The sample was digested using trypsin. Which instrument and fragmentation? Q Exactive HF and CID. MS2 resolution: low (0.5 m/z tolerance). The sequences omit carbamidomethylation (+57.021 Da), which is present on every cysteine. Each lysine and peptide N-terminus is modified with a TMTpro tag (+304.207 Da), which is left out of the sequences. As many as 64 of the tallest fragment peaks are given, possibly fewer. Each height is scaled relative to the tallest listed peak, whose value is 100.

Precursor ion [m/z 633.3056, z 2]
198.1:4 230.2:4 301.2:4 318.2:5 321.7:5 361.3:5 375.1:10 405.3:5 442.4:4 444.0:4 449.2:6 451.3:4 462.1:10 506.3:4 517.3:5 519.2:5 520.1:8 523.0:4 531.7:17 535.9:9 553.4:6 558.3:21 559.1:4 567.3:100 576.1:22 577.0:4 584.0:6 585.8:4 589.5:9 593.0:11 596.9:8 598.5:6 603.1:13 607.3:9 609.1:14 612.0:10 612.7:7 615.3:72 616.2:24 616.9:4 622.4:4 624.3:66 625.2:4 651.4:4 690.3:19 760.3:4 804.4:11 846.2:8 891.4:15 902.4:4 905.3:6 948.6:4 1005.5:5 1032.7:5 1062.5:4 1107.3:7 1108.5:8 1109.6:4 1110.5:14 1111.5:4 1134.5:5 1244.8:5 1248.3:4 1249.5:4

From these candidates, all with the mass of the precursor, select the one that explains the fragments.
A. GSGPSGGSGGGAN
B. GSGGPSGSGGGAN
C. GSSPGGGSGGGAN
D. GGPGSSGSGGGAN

A = GSGPSGGSGGGAN. Looking at matched b and y ions, we get 15 for A, 12 for B, 13 for C and 9 for D.

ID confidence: almost certain
Matched peaks: p-H2O++ (624.3) | y8 (576.1) | b5 (690.3) | b8 (891.4) | b4 (603.1) | b7 (804.4) | y6 (462.1) | y5 (375.1) | b2 (449.2) | b10 (1005.5) | y7 (519.2) | y4 (318.2) | y4-NH3 (301.2) | y8 isotope (577.0) | b3 (506.3) | b11 (1062.5) | y10 (760.3)